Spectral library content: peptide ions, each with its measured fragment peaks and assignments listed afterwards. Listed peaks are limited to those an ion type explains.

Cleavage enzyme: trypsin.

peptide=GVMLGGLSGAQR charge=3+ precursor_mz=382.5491
  158.0935/21 (y(1)-NH3)
  374.2198/55 (y(3))
  431.2424/100 (y(4))
  518.2707/65 (y(5))
  610.3500/15 (b(7)-H2O)
  688.3749/26 (y(7))
  727.3747/51 (y(8)-H2O)
  745.3853/86 (y(8))
  858.4741/15 (y(9))
Assignment confidence: 99%